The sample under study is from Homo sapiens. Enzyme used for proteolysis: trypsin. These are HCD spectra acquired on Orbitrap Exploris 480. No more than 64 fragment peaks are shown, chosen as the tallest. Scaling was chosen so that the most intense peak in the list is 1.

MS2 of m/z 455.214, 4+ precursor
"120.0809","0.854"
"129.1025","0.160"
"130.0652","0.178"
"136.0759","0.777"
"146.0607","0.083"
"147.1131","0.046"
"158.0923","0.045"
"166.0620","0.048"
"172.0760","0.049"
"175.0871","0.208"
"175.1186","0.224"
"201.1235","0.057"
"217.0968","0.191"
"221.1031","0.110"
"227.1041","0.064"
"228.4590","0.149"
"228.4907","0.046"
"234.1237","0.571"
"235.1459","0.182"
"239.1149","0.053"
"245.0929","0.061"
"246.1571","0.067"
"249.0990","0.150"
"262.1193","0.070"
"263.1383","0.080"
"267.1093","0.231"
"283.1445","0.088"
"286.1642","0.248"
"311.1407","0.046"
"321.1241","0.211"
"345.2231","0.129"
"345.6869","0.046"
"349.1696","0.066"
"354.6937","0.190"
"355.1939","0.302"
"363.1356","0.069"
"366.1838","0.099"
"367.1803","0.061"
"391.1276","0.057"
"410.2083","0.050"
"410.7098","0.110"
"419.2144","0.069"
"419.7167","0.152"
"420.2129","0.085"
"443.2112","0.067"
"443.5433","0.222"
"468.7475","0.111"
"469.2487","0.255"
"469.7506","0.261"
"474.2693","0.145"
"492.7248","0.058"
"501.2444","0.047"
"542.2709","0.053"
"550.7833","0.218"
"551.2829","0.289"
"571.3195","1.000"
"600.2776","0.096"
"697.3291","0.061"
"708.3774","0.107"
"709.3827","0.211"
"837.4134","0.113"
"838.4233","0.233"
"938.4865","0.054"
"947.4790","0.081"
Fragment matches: 120.0809 -> F immonium | 136.0759 -> Y immonium | 158.0923 -> y1-NH3 | 175.1186 -> y1 | 227.1041 -> y3^2+ | 349.1696 -> y5^2+ | 492.7248 -> b8^2+ | 600.2776 -> y4 | 697.3291 -> y5 | 837.4134 -> b7-H2O
Candidate: HLRDFGEEHPFYDR, fairly high, 90%
Modifications: none
Calculated monoisotopic mass: 1816.8281 Da
Matched intensity: 22%
Bonds covered: 5 of 13
Protein: U3 small nucleolar RNA-associated protein 25 homolog (UTP25, Q68CQ4)
Observed mass: 1816.827 Da
Likely also present: NFYVEHPEVAR (3+), giving 246.1571 -> y2 | 262.1193 -> b2 | 345.2231 -> y3 | 474.2693 -> y4 | 571.3195 -> y5 | 708.3774 -> y6